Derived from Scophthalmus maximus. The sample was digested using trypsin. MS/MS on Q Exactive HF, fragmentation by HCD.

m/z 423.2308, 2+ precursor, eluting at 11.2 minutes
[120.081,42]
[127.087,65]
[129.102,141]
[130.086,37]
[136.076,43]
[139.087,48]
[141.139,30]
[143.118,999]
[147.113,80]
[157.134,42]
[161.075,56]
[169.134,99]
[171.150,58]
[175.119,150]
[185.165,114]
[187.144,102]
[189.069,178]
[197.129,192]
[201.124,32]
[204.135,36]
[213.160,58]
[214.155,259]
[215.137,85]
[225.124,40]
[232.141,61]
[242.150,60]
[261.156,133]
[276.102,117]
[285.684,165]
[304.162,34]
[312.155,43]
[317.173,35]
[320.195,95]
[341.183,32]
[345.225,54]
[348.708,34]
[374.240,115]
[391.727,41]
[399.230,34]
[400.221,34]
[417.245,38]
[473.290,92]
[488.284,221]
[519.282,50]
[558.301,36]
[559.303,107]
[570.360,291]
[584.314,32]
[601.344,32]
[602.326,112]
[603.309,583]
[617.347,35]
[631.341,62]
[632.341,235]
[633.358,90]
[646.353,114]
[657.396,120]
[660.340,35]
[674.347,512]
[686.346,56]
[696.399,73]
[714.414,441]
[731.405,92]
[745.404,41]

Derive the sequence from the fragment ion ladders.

The precursor, m/z 423.2308 with charge state 2+, has neutral mass 844.447 Da.

Here is the y series, read from the C-terminus and starting from water plus a proton (19.018):
y1 147.113: +128.095 = K
y2 261.156: +114.043 = N
y3 374.240: +113.084 = L/I
y5 570.360: +196.120 = a gap that may be P + V (this step gives no order)
y6 657.396: +87.036 = S
y7 714.414: +57.018 = G
The last y ion falls 131.04 short of MH+, which corresponds to M

b ions: N-terminus first, starting mass one proton (1.007):
b2 189.069: +188.062 = a gap that may be G + M, or S + T (this step gives no order)
b3 276.102: +87.033 = S

So far the sequence reads MGS<196.120>LNK, with masses in place of the unread parts. Mass does not tell L from I, so L stands for either.

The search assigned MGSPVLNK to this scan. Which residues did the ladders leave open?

PV weighs 196.121, for the gap of 196.120.
Peptide mass: 844.448 Da (calculated).

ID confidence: almost certain, 99%
Fragment annotation:
y1-H2O	129.102
y1-NH3	130.086
y1	147.113
a2	161.075
b2	189.069
y2	261.156
b3	276.102
y5(2+)	285.684
y6-H2O(2+)	320.195
internal-GSPV	341.183
y7-H2O(2+)	348.708
y3	374.240
y5	570.360
y6	657.396
y7-H2O	696.399
y7	714.414